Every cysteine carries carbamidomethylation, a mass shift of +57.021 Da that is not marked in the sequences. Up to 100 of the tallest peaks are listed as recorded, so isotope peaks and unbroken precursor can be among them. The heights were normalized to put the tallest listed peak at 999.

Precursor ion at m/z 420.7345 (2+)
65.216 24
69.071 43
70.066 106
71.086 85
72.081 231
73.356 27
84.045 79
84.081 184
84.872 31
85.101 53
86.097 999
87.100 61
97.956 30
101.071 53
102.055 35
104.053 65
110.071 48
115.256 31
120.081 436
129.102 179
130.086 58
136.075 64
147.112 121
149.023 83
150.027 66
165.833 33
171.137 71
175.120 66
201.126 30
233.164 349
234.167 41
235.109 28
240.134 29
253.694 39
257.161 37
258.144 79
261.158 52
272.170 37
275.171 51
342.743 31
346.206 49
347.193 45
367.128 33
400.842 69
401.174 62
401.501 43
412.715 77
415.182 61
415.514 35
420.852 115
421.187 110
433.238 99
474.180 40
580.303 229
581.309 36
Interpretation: LFFSAQK, probability 99%
Modified residues: none; Chemical formula: C41H61N9O10; Precursor error: +0.4 ppm; Bonds covered: 5 of 6; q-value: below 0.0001; Protein match: Methyltransferase domain-containing protein (BATR1942_11125, A0ABM5LZC1); Location: 235-241; Organism: Bacillus atrophaeus
Explained peaks: 84.045 imm Q-NH3, 84.081 imm K-NH3, 86.097 imm L/I, 87.100 imm L/I+i, 101.071 imm Q, 120.081 imm F, 129.102 y1-H2O, 130.086 y1-NH3, 147.112 y1, 233.164 a2, 234.167 a2+i, 235.109 int FS, 257.161 y2-H2O, 258.144 y2-NH3, 261.158 b2, 275.171 y2, 346.206 y3, 433.238 y4, 580.303 y5, 581.309 y5+i

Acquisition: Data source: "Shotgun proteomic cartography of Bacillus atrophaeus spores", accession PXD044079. Material from Bacillus atrophaeus ATCC 9372 was analysed. Sample details: strain: ATCC 9372; material: spores; extract: SDS-PAGE single band, trypsin digest. Proteins were cut into peptides with trypsin. Run on Q Exactive HF.